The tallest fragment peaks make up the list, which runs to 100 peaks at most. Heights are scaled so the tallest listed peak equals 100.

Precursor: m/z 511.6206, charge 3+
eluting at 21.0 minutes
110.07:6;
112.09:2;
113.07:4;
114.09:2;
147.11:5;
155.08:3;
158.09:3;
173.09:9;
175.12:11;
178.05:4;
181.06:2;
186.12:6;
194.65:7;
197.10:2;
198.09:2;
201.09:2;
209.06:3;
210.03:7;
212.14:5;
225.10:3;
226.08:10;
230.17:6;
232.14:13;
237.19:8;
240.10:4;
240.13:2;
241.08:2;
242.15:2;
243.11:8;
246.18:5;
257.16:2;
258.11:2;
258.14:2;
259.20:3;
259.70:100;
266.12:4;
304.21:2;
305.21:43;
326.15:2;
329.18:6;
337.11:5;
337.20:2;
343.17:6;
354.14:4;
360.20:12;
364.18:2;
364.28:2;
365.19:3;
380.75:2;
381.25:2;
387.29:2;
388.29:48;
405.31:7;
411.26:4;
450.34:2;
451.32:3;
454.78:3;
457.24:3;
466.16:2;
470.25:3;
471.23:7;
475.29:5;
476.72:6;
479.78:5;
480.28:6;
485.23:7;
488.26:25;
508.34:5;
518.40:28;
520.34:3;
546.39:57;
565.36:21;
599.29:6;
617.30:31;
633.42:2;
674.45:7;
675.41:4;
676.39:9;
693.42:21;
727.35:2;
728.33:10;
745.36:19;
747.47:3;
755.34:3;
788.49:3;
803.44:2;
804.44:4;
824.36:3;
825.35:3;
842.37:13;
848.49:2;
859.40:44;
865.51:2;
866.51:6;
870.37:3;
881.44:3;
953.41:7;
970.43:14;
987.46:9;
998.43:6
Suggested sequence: K[TMTpro]IQNQEQQGR
Estimated confidence: 98%
Intensity explained: 45%; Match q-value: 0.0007; Observed mass: 1531.840 Da; Order not fixed by the main ion series: K1-I2
What each peak is:
b2: 546.39
y7: 859.40
intact tag: 305.21
y5: 617.30
a2: 518.40
y4: 488.26
y6: 745.36
y8-NH3: 970.43
y7-NH3: 842.37
y2: 232.14
y3: 360.20
y1: 175.12
y6-NH3: 728.33
y8: 987.46
b3: 674.45
y4-NH3: 471.23
y8-H2O++: 485.23
a1: 405.31
y5-H2O: 599.29
y3-NH3: 343.17
b4: 788.49
y1-NH3: 158.09
y4-H2O: 470.25
y6-H2O++: 364.18
y6-H2O: 727.35
immonium R-NH3: 112.09

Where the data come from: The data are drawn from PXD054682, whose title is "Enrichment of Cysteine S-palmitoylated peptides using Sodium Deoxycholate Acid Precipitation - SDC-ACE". The study's record names Acyrthosiphon pisum and Mus musculus. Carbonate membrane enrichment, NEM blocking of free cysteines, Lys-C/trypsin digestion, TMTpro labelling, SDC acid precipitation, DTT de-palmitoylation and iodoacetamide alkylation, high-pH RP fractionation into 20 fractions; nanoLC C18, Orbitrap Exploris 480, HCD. Digestion of the proteins employed trypsin. Fragmentation by HCD.